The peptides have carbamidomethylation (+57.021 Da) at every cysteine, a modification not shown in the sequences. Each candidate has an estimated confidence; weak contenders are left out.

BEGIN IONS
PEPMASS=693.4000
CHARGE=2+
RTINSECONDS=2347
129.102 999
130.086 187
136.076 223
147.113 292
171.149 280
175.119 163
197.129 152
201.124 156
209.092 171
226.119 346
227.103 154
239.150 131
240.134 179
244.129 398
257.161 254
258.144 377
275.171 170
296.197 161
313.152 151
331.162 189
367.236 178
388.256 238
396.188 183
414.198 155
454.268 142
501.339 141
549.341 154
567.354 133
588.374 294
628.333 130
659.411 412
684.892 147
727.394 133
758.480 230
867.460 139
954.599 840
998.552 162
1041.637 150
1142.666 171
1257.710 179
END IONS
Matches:
- KDTSPVVASLLQK | 0.90
PTMs: none
Chemical formula: C61H108N16O20
Precursor mass error: -5.1 ppm
Bond coverage: 11 of 12
Protein: Arrestin domain-containing protein 1 (ARRDC1, Q8N5I2)
Location: 195-207
Protein's organism: Homo sapiens
Observed mass: 1384.785 Da
Peaks accounted for:
- y1-H2O, 129.10
- y1-NH3, 130.09
- y1, 147.11
- int. PV, 197.13
- int. SL, 201.12
- b2-H2O, 226.12
- b2-NH3, 227.10
- b2, 244.13
- y2-H2O, 257.16
- y2-NH3, 258.14
- y2, 275.17
- int. PVV, 296.20
- int. PVVA, 367.24
- y3, 388.26
- b4-H2O, 414.20
- int. PVVAS, 454.27
- y4, 501.34
- int. PVVASL, 567.35
- y5, 588.37
- b6, 628.33
- y6, 659.41
- precursor-NH3++, 684.89
- b7, 727.39
- y7, 758.48
- b9-H2O, 867.46
- y9, 954.60
- b10, 998.55
- y10, 1041.64
- y11, 1142.67
- y12, 1257.71

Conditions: Sample organism: Homo sapiens. Fragmented using HCD.